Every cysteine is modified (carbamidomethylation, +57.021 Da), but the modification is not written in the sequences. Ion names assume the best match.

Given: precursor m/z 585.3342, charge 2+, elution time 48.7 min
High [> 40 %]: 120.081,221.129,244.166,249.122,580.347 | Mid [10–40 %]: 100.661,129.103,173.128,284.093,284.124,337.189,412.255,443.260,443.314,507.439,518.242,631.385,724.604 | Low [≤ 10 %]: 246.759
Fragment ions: 244.17 [y2 +PK], 412.26 [y4 +PA], 580.35 [y6 +PA], 249.12 [b2 +TF], 129.10 [y1-18], 221.13 [a2], 284.12 [internal DPA], 337.19 [internal PAPA], 120.08 [immonium F]
Leading candidate: TFILDPAPAPK
Estimated confidence: 0.90
Could also be: n/a
Monoisotopic mass: 1168.6492 Da
Explained intensity: 72%
Bonds covered: 4 of 10
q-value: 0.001
From protein: Ribokinase (rbsK, A0AA87TEX2)
Observed mass: 1168.654 Da
Order not fixed by the main ion series: T1-F2, I3-D5, P6-A7, P8-A9, P10-K11

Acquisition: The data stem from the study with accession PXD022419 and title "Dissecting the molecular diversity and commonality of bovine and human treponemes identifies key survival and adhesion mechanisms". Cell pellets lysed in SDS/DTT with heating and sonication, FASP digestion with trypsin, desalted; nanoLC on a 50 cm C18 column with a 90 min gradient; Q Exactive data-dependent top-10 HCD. The sample: material: cell pellet. Protease for the digest: trypsin. The measurements were made on Q Exactive.